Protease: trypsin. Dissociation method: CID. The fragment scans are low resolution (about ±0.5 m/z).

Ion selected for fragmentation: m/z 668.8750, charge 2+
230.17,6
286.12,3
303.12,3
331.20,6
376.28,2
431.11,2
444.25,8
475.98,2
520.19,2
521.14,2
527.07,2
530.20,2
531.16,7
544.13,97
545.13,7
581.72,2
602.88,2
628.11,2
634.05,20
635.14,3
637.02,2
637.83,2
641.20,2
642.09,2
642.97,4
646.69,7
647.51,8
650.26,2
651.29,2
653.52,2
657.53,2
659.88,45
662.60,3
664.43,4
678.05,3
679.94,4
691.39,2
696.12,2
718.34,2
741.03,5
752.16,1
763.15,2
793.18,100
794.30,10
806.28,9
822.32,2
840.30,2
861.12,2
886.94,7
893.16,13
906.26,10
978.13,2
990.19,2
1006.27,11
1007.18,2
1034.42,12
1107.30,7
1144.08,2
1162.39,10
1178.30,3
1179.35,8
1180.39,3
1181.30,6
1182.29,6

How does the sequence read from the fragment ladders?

With m/z 668.8750 and charge 2+, the precursor has a neutral mass of 1335.735 Da.

From the C-terminus, the y series, with water plus one proton (19.018) as its origin:
y? 431.11: +412.09 = a stretch that the mass alone does not identify
y? 544.13: +113.02 = L/I
y? 806.28: +262.15 = a gap, perhaps D + F, or D + M(+15.99), or M + M, or V + Y
y? 893.16: +86.88 = S
y? 1006.27: +113.11 = L/I
How far from the last y ion to MH+? 330.47 = T with the terminal +229.16

b ladder as read from the N-terminus, with a proton (1.007) as the base:
b1 331.20: +330.19 = T with the terminal +229.16
b2 444.25: +113.05 = L/I
b3 531.16: +86.91 = S
b4 678.05: +146.89 = F
b5 793.18: +115.13 = D
b6 906.26: +113.08 = L/I
b7 1034.42: +128.16 = Q
b8 1162.39: +127.97 = Q
Subtracting water and the last b ion from MH+: 156.34 = R

The peptide comes out as (+229.16)-TLSFDLQQR, calculated mass 1335.735 Da. The masses do not tell L from I, so that choice is not read from the ladders.

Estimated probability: 0.99
Identified fragments: {"431.11": "y3", "544.13": "y4", "806.28": "y6", "893.16": "y7", "1006.27": "y8", "331.20": "b1", "444.25": "b2", "531.16": "b3", "678.05": "b4", "793.18": "b5", "906.26": "b6", "1034.42": "b7", "1162.39": "b8", "286.12": "y2-NH3", "659.88": "prec-H2O 2+", "545.13": "y4 isotope", "794.30": "b5 isotope", "1007.18": "y8 isotope"}